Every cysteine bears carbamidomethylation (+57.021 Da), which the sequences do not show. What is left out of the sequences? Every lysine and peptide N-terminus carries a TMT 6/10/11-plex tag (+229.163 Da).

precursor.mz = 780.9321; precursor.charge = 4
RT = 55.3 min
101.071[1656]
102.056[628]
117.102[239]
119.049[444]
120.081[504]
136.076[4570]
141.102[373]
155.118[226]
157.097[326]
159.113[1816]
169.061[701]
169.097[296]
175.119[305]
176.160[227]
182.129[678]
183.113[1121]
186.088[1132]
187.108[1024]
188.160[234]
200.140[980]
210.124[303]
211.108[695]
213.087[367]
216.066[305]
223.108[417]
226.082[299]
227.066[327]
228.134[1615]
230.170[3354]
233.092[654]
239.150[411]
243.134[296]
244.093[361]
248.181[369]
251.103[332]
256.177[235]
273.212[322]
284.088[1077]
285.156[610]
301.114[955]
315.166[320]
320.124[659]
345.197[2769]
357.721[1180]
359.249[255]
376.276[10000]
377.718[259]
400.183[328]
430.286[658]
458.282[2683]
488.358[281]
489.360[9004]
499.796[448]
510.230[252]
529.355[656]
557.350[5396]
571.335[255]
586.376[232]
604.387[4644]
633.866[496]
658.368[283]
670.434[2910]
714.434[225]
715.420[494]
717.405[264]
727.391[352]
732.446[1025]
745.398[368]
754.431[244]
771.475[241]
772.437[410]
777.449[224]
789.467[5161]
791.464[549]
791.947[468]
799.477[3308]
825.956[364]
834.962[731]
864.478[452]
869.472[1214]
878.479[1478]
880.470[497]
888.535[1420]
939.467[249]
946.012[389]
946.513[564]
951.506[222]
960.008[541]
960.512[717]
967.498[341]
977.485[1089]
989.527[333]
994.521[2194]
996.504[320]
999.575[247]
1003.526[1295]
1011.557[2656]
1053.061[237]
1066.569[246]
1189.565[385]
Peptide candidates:
1. DLVIEPDVRPAFSSYSVQVGQDLK - very strong
Calculated monoisotopic mass: 3119.6909 Da
Precursor error: +2.7 ppm
Share of listed intensity explained: 83%
Bonds covered: 18 of 23
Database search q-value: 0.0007
Precursor neutral mass: 3119.699 Da
Ion assignments:
- 376.276: y1
- 489.360: y2
- 604.387: y3
- 732.446: y4
- 789.467: y5
- 888.535: y6
- 345.197: b1
- 458.282: b2
- 557.350: b3
- 670.434: b4
- 799.477: b5
- 1011.557: b7
- 633.866: b9^2
- 834.962: b13^2
- 878.479: b14^2
- 960.008: b15^2
- 1003.526: b16^2
- 1053.061: b17^2
- 359.249: y1-NH3
- 586.376: y3-H2O
- 714.434: y4-H2O
- 715.420: y4-NH3
- 357.721: y4-H2O^2
- 772.437: y5-NH3
- 999.575: y7-NH3
- 499.796: y7-H2O^2
- 825.956: b13-H2O^2
- 869.472: b14-H2O^2
- 994.521: b16-H2O^2
- 430.286: a2
- 529.355: a3
- 141.102: int. PA-CO
- 157.097: int. VG
- 159.113: int. SV-CO
- 169.097: int. PA
- 186.088: int. GQ
- 187.108: int. SV
- 200.140: int. VQ-CO
- 213.087: int. PD
- 223.108: int. SY-CO
- 228.134: int. VQ
- 233.092: int. SY-H2O
- 243.134: int. IE
- 244.093: int. QD
- 251.103: int. SY
- 256.177: int. VR
- 285.156: int. QVG
- 301.114: int. GQD
- 315.166: int. SVQ
- 400.183: int. VGQD
- 101.071: Imm-Q
- 102.056: Imm-E
- 120.081: Imm-F
- 136.076: Imm-Y
- 230.170: tag ion
- 960.512: b15^2 isotope

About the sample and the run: The analysed material came from Mus musculus. The sample: strain: C57BL/6 background; material: tibialis anterior muscle; health: mixed: healthy and Duchenne muscular dystrophy models; time: 16 weeks of age; multiplexed genotypes: wild type, mdx, mdx52 (3 mice each); fraction: IEF fraction 28. Cleaved with trypsin. Precursors were fragmented using HCD; instrument: Q Exactive.